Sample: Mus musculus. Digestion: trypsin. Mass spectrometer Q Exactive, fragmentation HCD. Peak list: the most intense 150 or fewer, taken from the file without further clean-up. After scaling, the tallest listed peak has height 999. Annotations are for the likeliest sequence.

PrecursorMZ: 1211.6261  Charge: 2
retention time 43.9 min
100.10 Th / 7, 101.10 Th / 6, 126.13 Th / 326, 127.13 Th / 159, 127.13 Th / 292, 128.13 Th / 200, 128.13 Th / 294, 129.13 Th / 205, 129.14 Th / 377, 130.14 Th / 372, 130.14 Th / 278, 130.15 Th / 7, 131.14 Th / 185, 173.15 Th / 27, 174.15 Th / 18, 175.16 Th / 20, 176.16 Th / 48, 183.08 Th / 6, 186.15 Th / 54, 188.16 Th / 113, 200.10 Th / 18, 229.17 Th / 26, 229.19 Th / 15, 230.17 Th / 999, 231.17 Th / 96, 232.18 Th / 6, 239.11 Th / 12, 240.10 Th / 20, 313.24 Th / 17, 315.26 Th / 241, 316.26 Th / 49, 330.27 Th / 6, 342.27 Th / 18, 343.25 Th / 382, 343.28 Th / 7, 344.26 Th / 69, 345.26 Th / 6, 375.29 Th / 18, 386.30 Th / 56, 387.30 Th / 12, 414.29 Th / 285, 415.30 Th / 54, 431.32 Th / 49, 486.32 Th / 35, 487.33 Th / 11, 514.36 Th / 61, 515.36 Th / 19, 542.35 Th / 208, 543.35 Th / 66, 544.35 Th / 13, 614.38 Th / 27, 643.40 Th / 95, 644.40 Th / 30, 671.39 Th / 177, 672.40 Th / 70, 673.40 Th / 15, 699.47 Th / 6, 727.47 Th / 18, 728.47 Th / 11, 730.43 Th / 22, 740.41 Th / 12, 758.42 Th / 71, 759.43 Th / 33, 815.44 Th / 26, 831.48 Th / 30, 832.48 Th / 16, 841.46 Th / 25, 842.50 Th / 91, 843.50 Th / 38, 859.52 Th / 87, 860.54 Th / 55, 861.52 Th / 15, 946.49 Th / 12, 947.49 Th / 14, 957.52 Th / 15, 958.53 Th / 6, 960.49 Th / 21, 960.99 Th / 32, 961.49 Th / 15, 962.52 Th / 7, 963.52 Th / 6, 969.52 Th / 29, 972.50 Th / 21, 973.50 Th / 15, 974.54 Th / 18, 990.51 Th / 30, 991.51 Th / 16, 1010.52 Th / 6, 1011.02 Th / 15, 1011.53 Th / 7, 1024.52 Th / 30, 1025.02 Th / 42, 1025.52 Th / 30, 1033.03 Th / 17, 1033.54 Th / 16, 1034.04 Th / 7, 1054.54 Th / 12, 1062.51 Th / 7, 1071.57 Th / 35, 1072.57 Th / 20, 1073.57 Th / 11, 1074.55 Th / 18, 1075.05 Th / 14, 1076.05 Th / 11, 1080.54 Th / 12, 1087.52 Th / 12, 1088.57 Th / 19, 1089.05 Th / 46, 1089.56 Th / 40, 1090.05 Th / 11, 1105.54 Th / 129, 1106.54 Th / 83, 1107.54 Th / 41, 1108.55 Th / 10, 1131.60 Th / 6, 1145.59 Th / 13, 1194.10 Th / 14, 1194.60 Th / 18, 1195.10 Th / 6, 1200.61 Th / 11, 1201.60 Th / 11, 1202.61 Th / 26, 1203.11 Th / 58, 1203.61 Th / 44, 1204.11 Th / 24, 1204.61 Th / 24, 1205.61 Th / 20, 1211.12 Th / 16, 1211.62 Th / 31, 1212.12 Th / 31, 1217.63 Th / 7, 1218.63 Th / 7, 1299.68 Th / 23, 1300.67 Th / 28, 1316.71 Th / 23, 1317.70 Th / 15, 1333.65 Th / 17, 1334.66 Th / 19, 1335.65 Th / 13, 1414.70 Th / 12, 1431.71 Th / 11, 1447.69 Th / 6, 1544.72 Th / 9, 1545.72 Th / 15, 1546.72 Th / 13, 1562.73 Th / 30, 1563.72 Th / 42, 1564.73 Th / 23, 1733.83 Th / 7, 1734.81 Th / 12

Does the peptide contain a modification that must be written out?
Affirmative: a TMT 6/10/11-plex tag on the N-terminus and a TMT 6/10/11-plex tag on K13.

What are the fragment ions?
343.25 → b1
414.29 → b2
542.35 → b3
671.39 → b4
758.42 → b5
990.51 → b7
1105.54 → b8
1333.65 → b10
1447.69 → b11
1562.73 → b12
960.49 → b13²⁺
1024.52 → b14²⁺
842.50 → y5-H2O
957.52 → y6-H2O
1071.57 → y7-H2O
1200.61 → y8-H2O
1299.68 → y9-H2O
1414.70 → y10-H2O
1733.83 → y13-H2O
1734.81 → y13-NH3
740.41 → b5-H2O
841.46 → b6-H2O
972.50 → b7-H2O
1087.52 → b8-H2O
1544.72 → b12-H2O
315.26 → a1
386.30 → a2
514.36 → a3
643.40 → a4
730.43 → a5
962.52 → a7
1202.61 → precursor-H2O²⁺
1203.11 → precursor-NH3²⁺
200.10 → internal-AQ
486.32 → internal-K[TMT6plex]Q
614.38 → internal-K[TMT6plex]QQ
727.47 → internal-K[TMT6plex]QQL
230.17 → whole tag
126.13 → reporter ion
127.13 → reporter ion
127.13 → reporter ion
128.13 → reporter ion
128.13 → reporter ion
129.13 → reporter ion
129.14 → reporter ion
130.14 → reporter ion
130.14 → reporter ion
130.15 → reporter ion
131.14 → reporter ion
231.17 → whole tag+i
232.18 → whole tag+2i
316.26 → a1+i
344.26 → b1+i
345.26 → b1+2i
387.30 → a2+i
415.30 → b2+i
487.33 → internal-K[TMT6plex]Q+i
515.36 → a3+i
543.35 → b3+i
544.35 → b3+2i
644.40 → a4+i
672.40 → b4+i
673.40 → b4+2i
728.47 → internal-K[TMT6plex]QQL+i
759.43 → b5+i
843.50 → y5-H2O+i
958.53 → y6-H2O+i
960.99 → b13²⁺+i
961.49 → b13²⁺+2i
963.52 → a7+i
973.50 → b7-H2O+i
991.51 → b7+i
1025.02 → b14²⁺+i
1025.52 → b14²⁺+2i
1072.57 → y7-H2O+i
1073.57 → y7-H2O+2i
1106.54 → b8+i
1107.54 → b8+2i
1108.55 → b8+3i
1203.61 → precursor-NH3²⁺+i
1204.11 → precursor-NH3²⁺+2i
1204.61 → precursor-NH3²⁺+3i
1300.67 → y9-H2O+i
1334.66 → b10+i
1545.72 → b12-H2O+i
1546.72 → b12-H2O+2i

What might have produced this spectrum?
[TMT6plex]-LAQESTMDVENDK[TMT6plex]QQLD - high, 90%

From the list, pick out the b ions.
b1, b2, b3, b4, b5, b7, b8, b10, b11, b12, b13 and b14.